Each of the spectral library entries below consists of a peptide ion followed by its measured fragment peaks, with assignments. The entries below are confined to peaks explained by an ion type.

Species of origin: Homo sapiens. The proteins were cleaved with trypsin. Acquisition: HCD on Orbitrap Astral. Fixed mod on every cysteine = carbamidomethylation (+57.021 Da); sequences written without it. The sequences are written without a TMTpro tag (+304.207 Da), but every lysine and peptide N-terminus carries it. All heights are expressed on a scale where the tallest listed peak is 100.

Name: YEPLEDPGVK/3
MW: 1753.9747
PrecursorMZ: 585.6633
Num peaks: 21
136.0760 5 imm(Y)
270.1063 4 internal-DPG
305.2124 9 tag ion
352.7328 24 y4(2+)
369.1734 3 internal-DPGV
410.2459 3 y5(2+)
440.2826 4 a1
451.3213 100 y1
455.2098 5 internal-PLED
468.2760 29 b1
550.3850 24 y2
569.3215 11 a2
579.6640 4 precursor-18(3+)
597.3203 68 b2
607.4069 19 y3
694.3719 7 b3
704.4600 21 y4
779.4578 5 a4
807.4623 8 b4
936.4976 7 b5
1051.5234 38 b6
Confidence in the match: 0.99

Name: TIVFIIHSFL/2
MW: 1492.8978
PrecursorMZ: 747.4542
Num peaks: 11
110.0709 100 imm(H)
120.0811 67 imm(F)
338.1804 17 internal-IHS
372.1685 26 internal-HSF
406.2610 16 b1
519.3441 29 b2
599.3684 14 b8-18(2+)
618.4200 53 b3
765.4791 31 b4
878.5707 32 b5
991.6593 46 b6
Confidence in the match: 0.98

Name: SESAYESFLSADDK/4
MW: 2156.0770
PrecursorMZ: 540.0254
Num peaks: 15
120.0804 48 imm(F)
136.0766 58 imm(Y)
305.2155 39 tag ion
389.1319 9 internal-SADD
392.2442 24 b1
451.3209 100 y1
521.2894 33 b2
566.3488 28 y2
580.3239 10 a3
661.3436 14 b4-18
679.3611 38 b4
681.3815 41 y3
739.8708 15 y10(2+)
839.4418 38 y5
842.4161 22 b5
Confidence in the match: 0.99

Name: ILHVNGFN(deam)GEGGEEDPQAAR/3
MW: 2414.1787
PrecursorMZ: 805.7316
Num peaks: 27
110.0710 43 imm(H)
112.0861 4 imm(R-17)
175.1184 16 y1
226.1174 8 internal-PQ
246.1577 3 y2
271.1403 6 internal-VNG
297.1559 3 internal-PQA
305.2143 11 tag ion
334.7228 46 b3(2+)
368.1928 5 internal-PQAA
384.2550 4 b4(2+)
418.2968 15 b1
432.2721 3 b5-18(2+)
441.2784 15 b5(2+)
469.7888 11 b6(2+)
503.3911 4 a2
525.2748 6 y5-17
531.3821 47 b2
542.3040 100 y5
591.8306 7 b8-18(2+)
600.8336 4 b8(2+)
657.3291 5 y6
668.4423 22 b3
713.8651 3 b11-17(2+)
1029.4573 11 y10
1215.5288 5 y12
1330.5431 6 y13
Confidence in the match: 0.98